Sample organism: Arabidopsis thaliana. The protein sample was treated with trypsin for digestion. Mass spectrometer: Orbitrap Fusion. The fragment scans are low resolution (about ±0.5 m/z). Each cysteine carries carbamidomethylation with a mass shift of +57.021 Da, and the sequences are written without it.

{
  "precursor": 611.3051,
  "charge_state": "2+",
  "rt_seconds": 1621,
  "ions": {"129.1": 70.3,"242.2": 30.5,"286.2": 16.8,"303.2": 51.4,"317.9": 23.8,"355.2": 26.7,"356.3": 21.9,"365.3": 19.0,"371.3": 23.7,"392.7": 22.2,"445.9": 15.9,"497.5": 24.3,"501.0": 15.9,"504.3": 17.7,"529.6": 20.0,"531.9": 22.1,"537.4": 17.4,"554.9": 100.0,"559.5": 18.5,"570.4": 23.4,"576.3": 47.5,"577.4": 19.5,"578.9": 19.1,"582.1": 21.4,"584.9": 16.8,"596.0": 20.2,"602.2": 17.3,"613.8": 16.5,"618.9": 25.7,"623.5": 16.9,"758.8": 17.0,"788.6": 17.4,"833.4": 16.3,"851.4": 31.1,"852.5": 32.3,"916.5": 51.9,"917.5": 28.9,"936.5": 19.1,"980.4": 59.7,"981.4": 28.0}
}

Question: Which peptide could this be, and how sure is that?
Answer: IKEIEDEM(+15.99)AK [99%]

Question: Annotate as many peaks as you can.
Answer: [(554.9, "y9++"), (129.1, "y1-H2O"), (980.4, "y8"), (851.4, "y7"), (242.2, "b2"), (981.4, "y8 M+1"), (371.3, "b3"), (365.3, "y3"), (602.2, "p-H2O++"), (833.4, "y7-H2O")]